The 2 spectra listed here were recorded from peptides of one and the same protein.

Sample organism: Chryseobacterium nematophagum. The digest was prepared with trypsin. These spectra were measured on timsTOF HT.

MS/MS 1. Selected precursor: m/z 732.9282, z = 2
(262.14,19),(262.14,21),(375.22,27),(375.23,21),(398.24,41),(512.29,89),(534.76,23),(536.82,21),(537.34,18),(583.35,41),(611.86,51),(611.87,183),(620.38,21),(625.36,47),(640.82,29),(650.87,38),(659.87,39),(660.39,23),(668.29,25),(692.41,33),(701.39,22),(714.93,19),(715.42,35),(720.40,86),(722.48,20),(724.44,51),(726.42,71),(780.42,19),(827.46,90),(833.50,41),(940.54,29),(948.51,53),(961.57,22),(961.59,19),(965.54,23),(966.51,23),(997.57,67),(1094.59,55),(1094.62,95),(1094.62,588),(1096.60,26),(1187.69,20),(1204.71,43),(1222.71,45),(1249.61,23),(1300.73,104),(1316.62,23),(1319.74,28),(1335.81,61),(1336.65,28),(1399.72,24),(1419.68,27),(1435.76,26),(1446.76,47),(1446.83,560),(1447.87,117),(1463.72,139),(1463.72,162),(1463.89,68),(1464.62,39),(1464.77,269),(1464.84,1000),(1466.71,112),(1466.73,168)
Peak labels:
- y2, 262.14
- y3, 375.22
- y4, 512.29
- b10-H2O²⁺, 536.82
- PGITTL internal, 583.35
- y11²⁺, 611.87
- b6-H2O, 620.38
- y5, 625.36
- b12-H2O²⁺, 650.87
- b12²⁺, 659.87
- y6, 726.42
- y7, 827.46
- y8, 940.54
- y9, 997.57
- y10, 1094.62
- y11-H2O, 1204.71
- y11, 1222.71
- b12-H2O, 1300.73
- y12, 1335.81
- precursor, 1464.84
Putative peptide: EIKPGITTLHLDK [secure]

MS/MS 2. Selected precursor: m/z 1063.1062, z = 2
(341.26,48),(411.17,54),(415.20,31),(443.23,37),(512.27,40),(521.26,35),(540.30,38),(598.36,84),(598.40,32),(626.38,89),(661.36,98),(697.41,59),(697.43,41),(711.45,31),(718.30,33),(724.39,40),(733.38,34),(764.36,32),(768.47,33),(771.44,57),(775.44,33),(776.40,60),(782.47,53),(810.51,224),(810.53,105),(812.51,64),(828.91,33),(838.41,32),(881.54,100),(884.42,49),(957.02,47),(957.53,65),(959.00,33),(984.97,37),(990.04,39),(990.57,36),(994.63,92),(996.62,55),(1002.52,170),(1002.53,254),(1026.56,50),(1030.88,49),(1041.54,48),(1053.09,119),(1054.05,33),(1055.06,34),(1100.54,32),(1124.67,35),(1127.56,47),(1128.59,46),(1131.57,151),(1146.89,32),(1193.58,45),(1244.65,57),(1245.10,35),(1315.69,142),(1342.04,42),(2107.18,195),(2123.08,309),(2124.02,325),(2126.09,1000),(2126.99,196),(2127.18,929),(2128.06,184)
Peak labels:
- b3, 341.26
- b6, 626.38
- y6, 661.36
- b7, 697.43
- b8, 810.51
- b9, 881.54
- y18²⁺, 957.02
- y18²⁺ isotope, 957.53
- b19²⁺, 990.04
- b10, 994.63
- y9, 1002.53
- y10, 1131.57
- y11, 1244.65
- y12, 1315.69
Putative peptide: VIKDGLAIAIEPMINLGTEK [secure]

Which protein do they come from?
Methionine aminopeptidase (map, A0A3M7LEL4).

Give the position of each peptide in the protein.
EIKPGITTLHLDK (30-42), VIKDGLAIAIEPMINLGTEK (191-210).

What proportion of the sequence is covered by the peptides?
12%, that is 33 of 269 residues.